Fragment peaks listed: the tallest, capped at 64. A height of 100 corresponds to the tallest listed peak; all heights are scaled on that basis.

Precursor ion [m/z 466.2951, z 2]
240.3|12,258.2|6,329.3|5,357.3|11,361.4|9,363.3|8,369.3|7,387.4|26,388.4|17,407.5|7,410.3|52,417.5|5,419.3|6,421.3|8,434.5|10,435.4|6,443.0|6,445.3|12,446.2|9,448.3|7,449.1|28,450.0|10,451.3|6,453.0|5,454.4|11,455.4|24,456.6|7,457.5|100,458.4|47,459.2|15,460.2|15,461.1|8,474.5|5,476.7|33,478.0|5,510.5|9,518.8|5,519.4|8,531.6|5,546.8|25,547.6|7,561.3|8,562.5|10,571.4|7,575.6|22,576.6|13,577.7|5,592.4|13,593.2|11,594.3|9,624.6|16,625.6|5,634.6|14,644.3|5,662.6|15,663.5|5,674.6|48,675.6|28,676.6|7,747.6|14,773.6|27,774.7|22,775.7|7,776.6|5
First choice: GTVVTLTLK (confidence 98%)
Modifications: none | Theoretical neutral mass: 930.5750 Da | Mass error: +0.7 ppm | Share of listed intensity explained: 33% | Bonds covered: 5 of 8 | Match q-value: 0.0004 | Order taken from the database: G1-T2, T7-K9
Assignments:
240.3|12 b3-H2O,258.2|6 b3,329.3|5 unknown,357.3|11 b4,361.4|9 y3,363.3|8 unknown,369.3|7 unknown,387.4|26 y7²⁺,388.4|17 unknown,407.5|7 unknown,410.3|52 unknown,417.5|5 unknown,419.3|6 unknown,421.3|8 unknown,434.5|10 unknown,435.4|6 unknown,443.0|6 unknown,445.3|12 unknown,446.2|9 unknown,448.3|7 unknown,449.1|28 unknown,450.0|10 unknown,451.3|6 unknown,453.0|5 unknown,454.4|11 unknown,455.4|24 unknown,456.6|7 unknown,457.5|100 parent-H2O²⁺,458.4|47 unknown,459.2|15 unknown,460.2|15 unknown,461.1|8 unknown,474.5|5 y4,476.7|33 unknown,478.0|5 unknown,510.5|9 unknown,518.8|5 unknown,519.4|8 unknown,531.6|5 unknown,546.8|25 unknown,547.6|7 unknown,561.3|8 unknown,562.5|10 unknown,571.4|7 b6,575.6|22 y5,576.6|13 unknown,577.7|5 unknown,592.4|13 unknown,593.2|11 unknown,594.3|9 unknown,624.6|16 unknown,625.6|5 unknown,634.6|14 unknown,644.3|5 unknown,662.6|15 unknown,663.5|5 unknown,674.6|48 y6,675.6|28 y6+i,676.6|7 unknown,747.6|14 unknown,773.6|27 y7,774.7|22 unknown,775.7|7 unknown,776.6|5 unknown

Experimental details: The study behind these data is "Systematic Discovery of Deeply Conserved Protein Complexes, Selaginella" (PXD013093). Organism(s): Selaginella moellendorffii. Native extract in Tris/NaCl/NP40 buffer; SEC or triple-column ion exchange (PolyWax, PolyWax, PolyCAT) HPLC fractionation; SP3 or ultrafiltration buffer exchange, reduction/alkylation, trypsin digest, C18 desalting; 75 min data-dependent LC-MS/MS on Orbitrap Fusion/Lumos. Sample details: run type: fraction series; material: green tissue; extract: native protein extract, size exclusion chromatography; fraction: SEC fraction 06. The digesting enzyme was trypsin. Acquisition instrument: Orbitrap Fusion Lumos. Low-resolution MS/MS; allow 0.5 m/z on fragment masses.